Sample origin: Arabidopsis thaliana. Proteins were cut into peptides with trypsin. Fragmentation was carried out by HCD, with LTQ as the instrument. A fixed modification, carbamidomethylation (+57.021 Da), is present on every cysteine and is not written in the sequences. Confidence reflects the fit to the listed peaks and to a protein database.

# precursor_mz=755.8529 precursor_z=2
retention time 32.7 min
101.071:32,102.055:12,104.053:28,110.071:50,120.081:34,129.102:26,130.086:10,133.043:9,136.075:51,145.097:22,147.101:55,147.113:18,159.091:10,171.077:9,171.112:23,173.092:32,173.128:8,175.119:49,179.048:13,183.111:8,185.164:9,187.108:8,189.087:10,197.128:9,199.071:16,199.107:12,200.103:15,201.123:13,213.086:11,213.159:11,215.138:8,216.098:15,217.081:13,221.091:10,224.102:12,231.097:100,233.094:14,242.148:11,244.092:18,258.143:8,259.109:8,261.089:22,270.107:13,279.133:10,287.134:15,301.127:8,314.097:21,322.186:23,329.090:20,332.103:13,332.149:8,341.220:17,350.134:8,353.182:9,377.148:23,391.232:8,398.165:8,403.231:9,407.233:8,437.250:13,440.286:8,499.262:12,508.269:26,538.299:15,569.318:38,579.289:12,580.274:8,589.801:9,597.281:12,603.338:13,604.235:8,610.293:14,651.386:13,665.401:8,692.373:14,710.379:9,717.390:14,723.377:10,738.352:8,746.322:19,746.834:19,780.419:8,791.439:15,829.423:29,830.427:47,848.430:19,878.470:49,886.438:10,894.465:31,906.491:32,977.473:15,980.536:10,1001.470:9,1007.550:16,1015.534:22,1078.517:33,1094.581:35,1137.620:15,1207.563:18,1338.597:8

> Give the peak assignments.
102.06 -> imm(E), 104.05 -> imm(M), 145.10 -> a2+, 173.09 -> b2+, 175.12 -> y1+, 287.13 -> y2-NH3+, 403.23 -> y3+, 603.34 -> y5+, 717.39 -> y6+, 746.83 -> parent-H2O++, 830.43 -> y7-H2O+, 848.43 -> y7+, 977.47 -> y8+, 1078.52 -> y9+, 1207.56 -> y10+, 1338.60 -> y11+

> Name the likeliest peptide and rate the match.
TAMETEMNSIVER
Confidence: good
Competing matches: DSEYHSVIQEFR isolated at M+1 [speculative]
Probably co-isolated: ESAQSLNELTYVR/2 at m/z 755.39, with 217.08 -> b2+, 437.25 -> y3+, 538.30 -> y4+, 651.39 -> y5+, 894.47 -> y7+, 1007.55 -> y8+, 1094.58 -> y9+